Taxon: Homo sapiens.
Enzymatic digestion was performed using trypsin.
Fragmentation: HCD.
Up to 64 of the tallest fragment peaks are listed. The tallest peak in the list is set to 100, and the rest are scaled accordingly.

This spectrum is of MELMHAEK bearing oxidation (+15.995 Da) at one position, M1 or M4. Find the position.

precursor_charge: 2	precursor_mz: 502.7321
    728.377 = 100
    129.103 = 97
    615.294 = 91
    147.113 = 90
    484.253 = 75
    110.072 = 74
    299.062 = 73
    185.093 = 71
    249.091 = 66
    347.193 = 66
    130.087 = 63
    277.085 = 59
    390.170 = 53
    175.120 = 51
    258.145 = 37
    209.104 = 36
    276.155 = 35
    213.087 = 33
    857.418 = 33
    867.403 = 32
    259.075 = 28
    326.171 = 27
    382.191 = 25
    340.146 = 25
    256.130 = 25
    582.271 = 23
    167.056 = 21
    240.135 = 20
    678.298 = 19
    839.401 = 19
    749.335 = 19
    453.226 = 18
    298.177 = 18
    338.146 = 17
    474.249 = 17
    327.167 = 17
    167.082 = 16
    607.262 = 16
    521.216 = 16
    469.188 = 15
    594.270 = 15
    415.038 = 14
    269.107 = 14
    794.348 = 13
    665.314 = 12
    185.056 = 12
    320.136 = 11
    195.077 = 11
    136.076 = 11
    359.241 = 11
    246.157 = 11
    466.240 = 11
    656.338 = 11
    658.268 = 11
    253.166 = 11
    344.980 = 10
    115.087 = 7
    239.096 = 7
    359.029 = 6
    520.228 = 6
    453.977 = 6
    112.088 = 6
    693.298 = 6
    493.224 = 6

The peptide is M(+15.99)ELMHAEK, with the modification on M1. Modification at M1 explains b2 at 277.085, y5 at 615.294 and y6 at 728.377; modification at M4 does not.

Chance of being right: 99%
Peak annotations: 110.072 [imm(H)], 129.103 [y1-H2O], 130.087 [y1-NH3], 147.113 [y1], 209.104 [internal-HA], 213.087 [b2-CH4SO], 249.091 [a2], 258.145 [y2-H2O], 259.075 [b2-H2O], 269.107 [internal-MH], 276.155 [y2], 277.085 [b2], 320.136 [internal-HAE-H2O], 326.171 [b3-CH4SO], 338.146 [internal-HAE], 340.146 [internal-MHA], 347.193 [y3], 382.191 [internal-LMH], 390.170 [b3], 453.226 [internal-LMHA], 466.240 [y4-H2O], 469.188 [internal-MHAE], 484.253 [y4], 594.270 [b5-CH4SO], 615.294 [y5], 658.268 [b5], 728.377 [y6], 794.348 [b7-CH4SO], 839.401 [y7-H2O], 857.418 [y7]